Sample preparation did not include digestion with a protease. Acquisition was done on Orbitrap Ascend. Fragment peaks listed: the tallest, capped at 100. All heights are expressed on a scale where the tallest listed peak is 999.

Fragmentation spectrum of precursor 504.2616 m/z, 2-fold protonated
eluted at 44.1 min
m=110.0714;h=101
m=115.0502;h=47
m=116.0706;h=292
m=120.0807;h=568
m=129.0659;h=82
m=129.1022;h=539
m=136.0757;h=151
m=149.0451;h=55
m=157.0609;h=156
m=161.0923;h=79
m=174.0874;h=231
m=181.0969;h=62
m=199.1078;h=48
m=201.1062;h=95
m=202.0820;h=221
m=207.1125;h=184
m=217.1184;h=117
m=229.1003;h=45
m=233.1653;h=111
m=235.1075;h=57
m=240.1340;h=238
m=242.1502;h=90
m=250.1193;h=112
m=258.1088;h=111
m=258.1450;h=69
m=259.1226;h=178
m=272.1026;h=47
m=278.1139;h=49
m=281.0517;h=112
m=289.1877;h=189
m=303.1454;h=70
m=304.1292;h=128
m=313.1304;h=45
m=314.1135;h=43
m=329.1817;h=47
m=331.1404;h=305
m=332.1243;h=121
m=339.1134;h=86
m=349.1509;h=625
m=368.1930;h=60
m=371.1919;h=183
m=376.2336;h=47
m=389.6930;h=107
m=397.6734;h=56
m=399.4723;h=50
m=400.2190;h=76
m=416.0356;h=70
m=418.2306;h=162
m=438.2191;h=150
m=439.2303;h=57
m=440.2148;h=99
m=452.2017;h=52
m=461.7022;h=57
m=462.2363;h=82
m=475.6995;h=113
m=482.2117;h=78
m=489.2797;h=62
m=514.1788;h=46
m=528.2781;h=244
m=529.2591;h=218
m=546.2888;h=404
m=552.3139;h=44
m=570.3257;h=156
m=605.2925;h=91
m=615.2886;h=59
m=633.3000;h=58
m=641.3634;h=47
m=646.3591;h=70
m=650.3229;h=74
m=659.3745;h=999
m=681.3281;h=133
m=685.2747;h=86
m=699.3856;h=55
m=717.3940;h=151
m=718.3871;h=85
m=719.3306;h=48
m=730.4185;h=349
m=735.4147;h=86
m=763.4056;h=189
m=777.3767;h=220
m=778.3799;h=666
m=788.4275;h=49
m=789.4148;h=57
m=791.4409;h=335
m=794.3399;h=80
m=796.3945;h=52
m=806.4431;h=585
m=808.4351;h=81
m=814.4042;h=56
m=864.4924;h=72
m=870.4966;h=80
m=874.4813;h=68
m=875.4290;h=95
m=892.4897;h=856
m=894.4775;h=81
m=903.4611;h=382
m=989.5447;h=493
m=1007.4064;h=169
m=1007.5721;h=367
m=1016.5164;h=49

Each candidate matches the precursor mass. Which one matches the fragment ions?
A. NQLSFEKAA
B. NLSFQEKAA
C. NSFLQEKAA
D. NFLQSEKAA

Candidate C. Matched fragment ions of the b and y series: 4 for A, 6 for B, 10 for C and 4 for D.

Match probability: 99%
What each peak is:
161.0923: y_2
289.1877: y_3
418.2306: y_4
546.2888: y_5
659.3745: y_6
806.4431: y_7
202.0820: b_2
349.1509: b_3
462.2363: b_4
719.3306: b_6
400.2190: y_4-H2O
201.1062: y_4-NH3++
528.2781: y_5-H2O
529.2591: y_5-NH3
641.3634: y_6-H2O
788.4275: y_7-H2O
789.4148: y_7-NH3
331.1404: b_3-H2O
332.1243: b_3-NH3
174.0874: a_2
329.1817: int(EKA)
371.1919: int(LQE)
120.0807: imm(F)